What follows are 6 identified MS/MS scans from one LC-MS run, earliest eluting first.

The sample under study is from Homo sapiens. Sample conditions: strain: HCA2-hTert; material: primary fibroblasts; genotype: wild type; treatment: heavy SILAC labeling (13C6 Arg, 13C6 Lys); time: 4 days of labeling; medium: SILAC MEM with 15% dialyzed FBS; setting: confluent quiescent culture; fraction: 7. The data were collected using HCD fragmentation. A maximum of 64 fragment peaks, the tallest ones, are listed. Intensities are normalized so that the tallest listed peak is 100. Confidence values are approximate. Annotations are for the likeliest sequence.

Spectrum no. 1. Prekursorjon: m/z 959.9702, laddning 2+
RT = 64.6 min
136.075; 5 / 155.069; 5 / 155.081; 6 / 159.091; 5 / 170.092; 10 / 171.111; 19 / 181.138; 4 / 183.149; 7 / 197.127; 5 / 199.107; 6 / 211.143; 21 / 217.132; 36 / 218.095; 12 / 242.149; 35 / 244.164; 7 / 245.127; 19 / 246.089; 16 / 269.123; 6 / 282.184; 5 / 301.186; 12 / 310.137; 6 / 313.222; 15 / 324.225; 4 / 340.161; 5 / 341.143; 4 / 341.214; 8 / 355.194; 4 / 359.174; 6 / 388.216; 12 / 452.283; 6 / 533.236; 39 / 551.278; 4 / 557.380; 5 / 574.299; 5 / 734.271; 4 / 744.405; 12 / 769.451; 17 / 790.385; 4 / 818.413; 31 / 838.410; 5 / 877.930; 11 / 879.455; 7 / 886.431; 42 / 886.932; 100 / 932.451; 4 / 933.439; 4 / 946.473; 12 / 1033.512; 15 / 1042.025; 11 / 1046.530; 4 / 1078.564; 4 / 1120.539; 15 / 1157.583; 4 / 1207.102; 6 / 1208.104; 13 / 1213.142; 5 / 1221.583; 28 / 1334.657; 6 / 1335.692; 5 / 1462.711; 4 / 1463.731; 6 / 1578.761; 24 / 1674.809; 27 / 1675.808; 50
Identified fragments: y(2) (244.164) | y(3) (301.186) | y(4) (388.216) | y(5) (574.299) | y(7) (818.413) | y(9) (946.473) | y(10) (1033.512) | y(11) (1120.539) | y(12) (1221.583) | y(13) (1334.657) | y(14) (1462.711) | y(16) (1674.809) | b(2) (245.127) | b(8) (886.431) | y(17)-NH3 2+ (877.930) | a(2) (217.132) | int. PPD (310.137) | int. PDQ (341.143) | int. PPDQL (551.278) | imm(W) (159.091) | y(16) iso1 (1675.808)
Rank 1: FPPDQLTSSGAPFWSGPK [0.99]

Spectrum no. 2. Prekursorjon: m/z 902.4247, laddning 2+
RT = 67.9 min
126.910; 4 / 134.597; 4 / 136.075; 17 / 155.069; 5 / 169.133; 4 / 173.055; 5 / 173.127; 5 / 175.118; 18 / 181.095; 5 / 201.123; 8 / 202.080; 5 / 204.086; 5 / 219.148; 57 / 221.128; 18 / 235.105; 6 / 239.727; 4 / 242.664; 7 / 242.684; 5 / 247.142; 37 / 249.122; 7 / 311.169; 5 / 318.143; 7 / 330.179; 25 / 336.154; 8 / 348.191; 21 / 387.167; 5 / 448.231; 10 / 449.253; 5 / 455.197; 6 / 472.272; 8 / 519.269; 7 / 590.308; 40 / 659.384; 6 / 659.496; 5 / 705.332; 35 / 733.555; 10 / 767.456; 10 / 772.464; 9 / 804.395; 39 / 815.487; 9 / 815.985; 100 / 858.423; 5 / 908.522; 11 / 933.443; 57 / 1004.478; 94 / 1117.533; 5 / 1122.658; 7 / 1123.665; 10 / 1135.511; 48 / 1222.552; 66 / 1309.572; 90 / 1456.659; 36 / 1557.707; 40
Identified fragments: y(1) (175.118) | y(4) (448.231) | y(5) (519.269) | y(6) (590.308) | y(7) (705.332) | y(8) (804.395) | y(9) (933.443) | y(10) (1004.478) | y(11) (1135.511) | y(12) (1222.552) | y(13) (1309.572) | y(14) (1456.659) | y(15) (1557.707) | b(2) (247.142) | b(3) (348.191) | b(3)-H2O (330.179) | a(2) (219.148) | int. VT-CO (173.127) | int. VT (201.123) | int. TF-CO (221.128) | int. FS (235.105) | int. TF (249.122) | int. TFS-H2O (318.143) | int. TFS (336.154)
Rank 1: FVTFSSMAEVDAAMAAR [0.99]

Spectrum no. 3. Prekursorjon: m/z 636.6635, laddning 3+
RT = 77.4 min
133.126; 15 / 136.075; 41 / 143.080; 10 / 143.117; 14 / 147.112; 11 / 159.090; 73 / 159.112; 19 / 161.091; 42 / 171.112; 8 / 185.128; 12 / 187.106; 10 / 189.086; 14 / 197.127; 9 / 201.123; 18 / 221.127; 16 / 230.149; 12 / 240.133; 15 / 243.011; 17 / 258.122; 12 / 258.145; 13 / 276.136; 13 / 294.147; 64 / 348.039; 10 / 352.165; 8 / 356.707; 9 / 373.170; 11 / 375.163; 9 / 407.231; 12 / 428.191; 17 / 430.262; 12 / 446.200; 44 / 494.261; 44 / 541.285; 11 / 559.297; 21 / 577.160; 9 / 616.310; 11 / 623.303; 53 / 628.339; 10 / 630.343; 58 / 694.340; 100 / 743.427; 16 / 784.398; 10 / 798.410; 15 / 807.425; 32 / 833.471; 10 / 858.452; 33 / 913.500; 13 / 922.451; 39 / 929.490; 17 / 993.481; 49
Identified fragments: y(1) (147.112) | y(2) (294.147) | y(3) (407.231) | y(4) (494.261) | y(5) (623.303) | y(6) (694.340) | y(7) (807.425) | y(8) (922.451) | y(9) (993.481) | b(2) (189.086) | b(3) (375.163) | b(4) (446.200) | b(6) (616.310) | y(2)-CH4SO (230.149) | y(2)-H2O (276.136) | y(4)-CH4SO (430.262) | y(6)-CH4SO (630.343) | y(7)-CH4SO (743.427) | y(8)-CH4SO (858.452) | y(9)-CH4SO (929.490) | b(4)-H2O (428.191) | b(8)-H2O (798.410) | a(2) (161.091) | int. IG-CO (143.117) | int. SV-CO (159.112) | int. IG (171.112) | int. AI (185.128) | int. SV (187.106) | int. LS (201.123) | int. GLS-H2O (240.133) | int. WA (258.122) | int. GLS (258.145) | int. SVAD (373.170) | imm(W) (159.090)
Rank 1: TSWAIGLSVADLAESIM[Oxidation]K [0.99]

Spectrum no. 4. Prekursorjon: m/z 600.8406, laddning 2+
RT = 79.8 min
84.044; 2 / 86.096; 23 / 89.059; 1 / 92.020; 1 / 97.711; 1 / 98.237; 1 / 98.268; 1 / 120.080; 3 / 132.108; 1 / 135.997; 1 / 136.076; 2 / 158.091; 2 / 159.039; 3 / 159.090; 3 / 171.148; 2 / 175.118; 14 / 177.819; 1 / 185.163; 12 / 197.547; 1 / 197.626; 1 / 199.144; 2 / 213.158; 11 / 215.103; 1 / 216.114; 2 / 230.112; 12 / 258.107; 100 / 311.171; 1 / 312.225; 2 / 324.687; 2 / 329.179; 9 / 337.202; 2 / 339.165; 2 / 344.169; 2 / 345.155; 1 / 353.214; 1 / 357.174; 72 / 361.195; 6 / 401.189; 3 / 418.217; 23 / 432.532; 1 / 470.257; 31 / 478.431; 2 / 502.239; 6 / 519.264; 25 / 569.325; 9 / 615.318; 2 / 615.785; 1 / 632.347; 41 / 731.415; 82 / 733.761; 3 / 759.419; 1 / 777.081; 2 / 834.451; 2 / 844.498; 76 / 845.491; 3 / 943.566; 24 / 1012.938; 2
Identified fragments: y(1) (175.118) | y(2) (361.195) | y(3) (418.217) | y(4) (519.264) | y(5) (632.347) | y(6) (731.415) | y(7) (844.498) | y(8) (943.566) | b(1) (159.039) | b(2) (258.107) | b(3) (357.174) | b(4) (470.257) | b(5) (569.325) | y(1)-NH3 (158.091) | y(2)-NH3 (344.169) | y(3)-NH3 (401.189) | y(4)-NH3 (502.239) | y(5)-NH3 (615.318) | b(3)-H2O (339.165) | a(2) (230.112) | a(3) (329.179) | int. VV-CO (171.148) | int. VI-CO (185.163) | int. VV (199.144) | int. VI (213.158) | int. VVI (312.225) | int. TGW (345.155) | imm(L/I) (86.096) | imm(W) (159.090)
Rank 1: [Carbamyl]-DVVIVLTGWR [0.99]

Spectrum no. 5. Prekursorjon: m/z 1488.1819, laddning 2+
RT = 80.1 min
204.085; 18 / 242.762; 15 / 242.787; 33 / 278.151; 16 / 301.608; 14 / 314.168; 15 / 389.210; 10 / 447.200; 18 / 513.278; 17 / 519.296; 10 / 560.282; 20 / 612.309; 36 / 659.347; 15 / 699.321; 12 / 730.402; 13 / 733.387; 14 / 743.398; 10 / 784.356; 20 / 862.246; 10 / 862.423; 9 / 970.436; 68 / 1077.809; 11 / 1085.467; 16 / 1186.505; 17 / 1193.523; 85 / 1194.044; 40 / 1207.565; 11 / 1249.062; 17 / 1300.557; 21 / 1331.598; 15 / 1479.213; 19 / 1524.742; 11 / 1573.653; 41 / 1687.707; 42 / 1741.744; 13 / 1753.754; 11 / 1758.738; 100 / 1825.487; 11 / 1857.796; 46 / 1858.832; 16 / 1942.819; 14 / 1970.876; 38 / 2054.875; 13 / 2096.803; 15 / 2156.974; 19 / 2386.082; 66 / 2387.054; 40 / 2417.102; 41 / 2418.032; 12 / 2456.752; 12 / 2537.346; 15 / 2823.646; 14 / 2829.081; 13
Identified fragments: y(5) (612.309) | y(7) (784.356) | y(8) (970.436) | y(9) (1085.467) | y(10) (1186.505) | y(11) (1300.557) | y(13) (1573.653) | y(14) (1687.707) | y(15) (1758.738) | y(16) (1857.796) | y(17) (1970.876) | y(18) (2156.974) | y(20) (2417.102) | y(15)-NH3 (1741.744) | int. PYW (447.200) | int. PYWL (560.282) | int. PYWLV (659.347)
Rank 1: GVENGTPYWLVANSWNTDWGDNGFFK via the M+1 peak [0.85]; alternatively GVEN[Deamidated]GTPYWLVANSWNTDWGDNGFFK [0.05]

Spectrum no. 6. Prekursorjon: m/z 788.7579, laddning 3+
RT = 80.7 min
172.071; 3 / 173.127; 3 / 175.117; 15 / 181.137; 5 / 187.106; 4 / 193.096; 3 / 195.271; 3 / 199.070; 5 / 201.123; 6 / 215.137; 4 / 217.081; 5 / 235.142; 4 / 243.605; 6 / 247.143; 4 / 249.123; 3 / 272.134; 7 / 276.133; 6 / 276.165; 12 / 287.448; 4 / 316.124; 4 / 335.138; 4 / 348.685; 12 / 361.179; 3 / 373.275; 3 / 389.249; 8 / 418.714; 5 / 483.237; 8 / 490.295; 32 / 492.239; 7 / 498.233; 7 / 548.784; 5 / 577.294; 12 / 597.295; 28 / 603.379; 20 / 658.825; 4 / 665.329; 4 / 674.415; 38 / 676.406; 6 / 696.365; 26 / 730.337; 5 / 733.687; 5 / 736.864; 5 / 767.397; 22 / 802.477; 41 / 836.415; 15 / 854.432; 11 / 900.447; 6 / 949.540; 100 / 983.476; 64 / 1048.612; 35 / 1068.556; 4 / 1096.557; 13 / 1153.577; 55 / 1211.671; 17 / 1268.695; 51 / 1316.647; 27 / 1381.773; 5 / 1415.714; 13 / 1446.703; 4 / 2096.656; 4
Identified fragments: y(1) (175.117) | y(2) (276.165) | y(3) (389.249) | y(4) (490.295) | y(5) (603.379) | y(6) (674.415) | y(7) (802.477) | y(8) (949.540) | y(9) (1048.612) | y(10) (1211.671) | y(11) (1268.695) | y(12) (1381.773) | b(2) (272.134) | b(4) (498.233) | b(5) (597.295) | b(6) (696.365) | b(6) 2+ (348.685) | b(7) (767.397) | b(8) (854.432) | b(9) (983.476) | b(9) 2+ (492.239) | b(10) (1096.557) | b(10) 2+ (548.784) | b(11) (1153.577) | b(11) 2+ (577.294) | b(12) (1316.647) | b(12) 2+ (658.825) | b(13) (1415.714) | b(8)-H2O (836.415) | b(8)-H2O 2+ (418.714) | b(9)-H2O 2+ (483.237) | a(10) (1068.556) | int. SE-H2O (199.070) | int. IT (215.137) | int. SE (217.081) | int. VF (247.143) | int. FQ (276.133)
Rank 1: RDPEVVASELGYVFQAITLTR [0.99]